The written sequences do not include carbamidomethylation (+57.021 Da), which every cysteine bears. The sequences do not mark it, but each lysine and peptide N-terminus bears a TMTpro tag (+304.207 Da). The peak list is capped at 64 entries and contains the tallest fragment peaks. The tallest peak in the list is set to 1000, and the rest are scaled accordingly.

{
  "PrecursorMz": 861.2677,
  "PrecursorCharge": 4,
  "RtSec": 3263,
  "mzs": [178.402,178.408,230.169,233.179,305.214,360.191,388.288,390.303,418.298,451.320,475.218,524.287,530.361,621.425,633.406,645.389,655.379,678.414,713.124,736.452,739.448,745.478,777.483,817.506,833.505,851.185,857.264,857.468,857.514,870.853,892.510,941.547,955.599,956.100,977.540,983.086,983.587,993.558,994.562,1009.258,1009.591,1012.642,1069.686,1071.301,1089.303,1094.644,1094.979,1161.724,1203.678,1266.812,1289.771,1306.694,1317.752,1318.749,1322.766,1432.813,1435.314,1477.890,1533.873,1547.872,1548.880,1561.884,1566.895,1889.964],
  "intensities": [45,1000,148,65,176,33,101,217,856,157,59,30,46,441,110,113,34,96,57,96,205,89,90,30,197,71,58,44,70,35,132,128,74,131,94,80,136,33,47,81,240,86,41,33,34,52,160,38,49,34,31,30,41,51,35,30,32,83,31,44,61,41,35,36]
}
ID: IPYVDTQGQLIKPDKPN(+0.98)GIK 99%
Modifications: deamidation on N17; Formula: C133[13C]28H265N29[15N]8O43; Calculated mass: 3441.0389 Da; Precursor error: +0.8 ppm; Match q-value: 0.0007; Source protein: UDP-N-acetylhexosamine pyrophosphorylase (UAP1, Q16222); Species: Homo sapiens; Neutral mass: 3441.042 Da; Residues whose order the peaks leave open: P2-Y3, Q7-Q9, P13-D14, G18-I19
Assignments: 451.320 -> y1, 621.425 -> y3, 736.452 -> y4, 833.505 -> y5, 633.406 -> y6²⁺, 1477.890 -> y8, 739.448 -> y8²⁺, 955.599 -> y9²⁺, 418.298 -> b1, 678.414 -> b3, 777.483 -> b4, 892.510 -> b5, 993.558 -> b6, 1306.694 -> b9, 983.086 -> b12²⁺, 390.303 -> a1, 360.191 -> int. PYV, 475.218 -> int. PYVD, 530.361 -> int. KP, 645.389 -> int. KPD, 857.468 -> int. PDKPN(+0.98), 305.214 -> intact tag, 956.100 -> y9²⁺ isotope, 983.587 -> b12²⁺ isotope

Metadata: Source species: Homo sapiens. Protein cleavage by trypsin. How were the spectra acquired? On Orbitrap Fusion Lumos, using HCD.